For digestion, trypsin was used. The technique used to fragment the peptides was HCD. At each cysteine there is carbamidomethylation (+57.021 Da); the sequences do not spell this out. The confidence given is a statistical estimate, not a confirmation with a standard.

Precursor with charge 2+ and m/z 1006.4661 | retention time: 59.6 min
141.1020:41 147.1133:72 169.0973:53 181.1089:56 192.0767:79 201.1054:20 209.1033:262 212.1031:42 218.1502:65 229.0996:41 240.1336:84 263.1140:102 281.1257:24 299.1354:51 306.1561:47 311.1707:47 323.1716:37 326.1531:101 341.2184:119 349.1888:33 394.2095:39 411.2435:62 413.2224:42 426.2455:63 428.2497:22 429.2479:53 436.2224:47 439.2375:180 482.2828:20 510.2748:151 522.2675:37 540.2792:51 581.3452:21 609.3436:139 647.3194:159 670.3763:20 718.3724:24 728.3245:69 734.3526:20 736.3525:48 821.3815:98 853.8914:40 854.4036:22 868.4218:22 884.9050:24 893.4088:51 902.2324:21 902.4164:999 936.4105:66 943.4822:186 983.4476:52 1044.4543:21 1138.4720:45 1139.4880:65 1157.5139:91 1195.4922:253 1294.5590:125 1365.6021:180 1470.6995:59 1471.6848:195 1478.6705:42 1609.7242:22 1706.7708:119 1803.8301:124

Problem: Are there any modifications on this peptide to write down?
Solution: Nope.

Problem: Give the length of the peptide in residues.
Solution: A total of 20 residues.

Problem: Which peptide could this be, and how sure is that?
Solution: AHPPMIAVGSDDSSPNSMAK
How sure: confident

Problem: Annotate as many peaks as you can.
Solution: 147.1133 is y1; 218.1502 is y2; 349.1888 is y3; 436.2224 is y4; 647.3194 is y6; 734.3526 is y7; 821.3815 is y8; 936.4105 is y9; 1138.4720 is y11; 1195.4922 is y12; 1294.5590 is y13; 1478.6705 is y15; 1609.7242 is y16; 1706.7708 is y17; 853.8914 is y17++; 1803.8301 is y18; 902.4164 is y18++; 209.1033 is b2; 306.1561 is b3; 718.3724 is b7; 1365.6021 is b14; 893.4088 is y18-H2O++; 943.4822 is b10-H2O; 181.1089 is a2; 201.1054 is internal PM-CO; 212.1031 is internal PN; 229.0996 is internal PM; 281.1257 is internal SPN-H2O; 299.1354 is internal SPN; 326.1531 is internal PPM; 341.2184 is internal IAVG; 413.2224 is internal PMIA; 439.2375 is internal PPMI; 510.2748 is internal PPMIA; 609.3436 is internal PPMIAV